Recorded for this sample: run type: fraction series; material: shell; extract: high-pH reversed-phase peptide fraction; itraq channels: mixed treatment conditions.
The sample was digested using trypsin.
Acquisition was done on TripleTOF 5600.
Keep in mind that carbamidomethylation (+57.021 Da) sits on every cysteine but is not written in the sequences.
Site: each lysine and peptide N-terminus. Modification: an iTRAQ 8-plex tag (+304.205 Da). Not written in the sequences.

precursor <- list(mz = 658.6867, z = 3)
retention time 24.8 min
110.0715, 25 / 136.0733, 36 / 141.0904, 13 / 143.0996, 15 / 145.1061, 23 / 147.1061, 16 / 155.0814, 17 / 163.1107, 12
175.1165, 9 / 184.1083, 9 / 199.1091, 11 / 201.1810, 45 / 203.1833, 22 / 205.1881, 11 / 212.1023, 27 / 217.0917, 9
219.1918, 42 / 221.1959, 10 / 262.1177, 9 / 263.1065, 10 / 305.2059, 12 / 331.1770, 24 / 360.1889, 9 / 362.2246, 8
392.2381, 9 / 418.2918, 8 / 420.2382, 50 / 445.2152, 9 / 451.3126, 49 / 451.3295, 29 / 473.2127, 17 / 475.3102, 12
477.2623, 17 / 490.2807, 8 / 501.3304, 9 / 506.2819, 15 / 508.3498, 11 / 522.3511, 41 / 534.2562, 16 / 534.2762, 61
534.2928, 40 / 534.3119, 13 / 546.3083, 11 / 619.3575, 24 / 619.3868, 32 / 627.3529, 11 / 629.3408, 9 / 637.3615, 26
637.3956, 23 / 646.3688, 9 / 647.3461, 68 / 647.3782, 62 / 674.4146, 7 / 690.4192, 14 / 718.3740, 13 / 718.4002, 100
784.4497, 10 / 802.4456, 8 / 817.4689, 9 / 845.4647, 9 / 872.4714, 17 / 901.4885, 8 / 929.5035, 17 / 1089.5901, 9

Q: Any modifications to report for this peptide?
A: Yes, the peptide bears deamidation on N1.

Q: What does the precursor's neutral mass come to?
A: 1973.038 Da = 3 × (m/z − 1.00728).

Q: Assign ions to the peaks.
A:
212.1023 → int(PGG)
262.1177 → int(GGF)
392.2381 → a1
420.2382 → b1
451.3126 → y1
473.2127 → int(PGGFN)
477.2623 → b2
506.2819 → a3
522.3511 → y2
534.2762 → b3
647.3782 → b4
718.4002 → b5
784.4497 → y4
872.4714 → b7
929.5035 → b8

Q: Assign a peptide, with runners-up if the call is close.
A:
#1 N(deam)GGIAPGGFNFDAK, 99%

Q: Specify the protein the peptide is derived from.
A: Xylose isomerase (Ahy_B03g064806, A0A445A0D9), residues 393 to 406 (other genes whose proteins hold it: 5).

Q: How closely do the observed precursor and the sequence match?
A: Error in ppm: -4.3 (calculated m/z 658.6895).

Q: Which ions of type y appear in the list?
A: y1, y2 and y4.

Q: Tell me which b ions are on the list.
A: b1, b2, b3, b4, b5, b7 and b8.